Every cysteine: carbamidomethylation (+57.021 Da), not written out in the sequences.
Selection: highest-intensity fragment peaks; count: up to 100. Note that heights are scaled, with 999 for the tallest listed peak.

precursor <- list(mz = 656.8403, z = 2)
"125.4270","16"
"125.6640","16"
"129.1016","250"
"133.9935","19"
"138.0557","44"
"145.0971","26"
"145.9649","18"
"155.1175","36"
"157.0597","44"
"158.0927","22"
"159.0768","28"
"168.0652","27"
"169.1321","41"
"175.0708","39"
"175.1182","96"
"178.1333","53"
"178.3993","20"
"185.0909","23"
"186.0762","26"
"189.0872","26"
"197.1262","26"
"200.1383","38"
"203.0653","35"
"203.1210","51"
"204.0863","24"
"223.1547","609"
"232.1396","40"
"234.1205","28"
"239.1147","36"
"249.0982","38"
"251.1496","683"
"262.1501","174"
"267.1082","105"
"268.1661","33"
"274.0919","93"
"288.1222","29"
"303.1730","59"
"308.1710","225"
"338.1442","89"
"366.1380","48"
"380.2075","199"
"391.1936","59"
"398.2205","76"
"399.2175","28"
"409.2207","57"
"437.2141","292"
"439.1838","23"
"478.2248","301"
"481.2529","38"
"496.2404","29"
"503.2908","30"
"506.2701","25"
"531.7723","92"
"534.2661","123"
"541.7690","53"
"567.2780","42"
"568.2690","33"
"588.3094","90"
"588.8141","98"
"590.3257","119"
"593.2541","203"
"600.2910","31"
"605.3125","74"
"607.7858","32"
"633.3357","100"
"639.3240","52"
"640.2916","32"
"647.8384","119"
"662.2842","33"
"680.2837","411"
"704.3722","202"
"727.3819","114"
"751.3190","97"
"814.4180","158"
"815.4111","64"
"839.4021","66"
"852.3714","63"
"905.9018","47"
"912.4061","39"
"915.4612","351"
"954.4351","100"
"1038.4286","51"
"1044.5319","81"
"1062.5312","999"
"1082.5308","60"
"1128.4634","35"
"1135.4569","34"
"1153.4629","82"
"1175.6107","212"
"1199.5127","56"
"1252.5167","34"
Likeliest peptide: HLFTSHSTGIGR (99%)
Mods: none
Protein: Epoxide hydrolase 4 (EPHX4, Q8IUS5)
Protein's organism: Homo sapiens
Residues whose order the peaks leave open: T8-I10
Ion assignments: 158.0927 (y1-NH3) | 159.0768 (internal TG) | 175.1182 (y1) | 189.0872 (internal TS) | 223.1547 (a2) | 232.1396 (y2) | 251.1496 (b2) | 380.2075 (b3-H2O) | 398.2205 (b3) | 481.2529 (b4-H2O) | 503.2908 (y5) | 531.7723 (y10 2+) | 588.3094 (y11 2+) | 588.8141 (y11 2+ iso1) | 590.3257 (y6) | 647.8384 (p-H2O 2+) | 727.3819 (y7) | 814.4180 (y8) | 915.4612 (y9) | 1062.5312 (y10) | 1175.6107 (y11)

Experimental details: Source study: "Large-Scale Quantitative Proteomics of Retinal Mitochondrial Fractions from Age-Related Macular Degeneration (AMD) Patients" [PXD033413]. Source organism: Homo sapiens. Sample details: material: retinal pigment epithelium, organelle-enriched fraction; clinical group: early AMD (Minnesota Grading System stage 2). The digestion used trypsin. For these measurements the instrument was Orbitrap Fusion Lumos.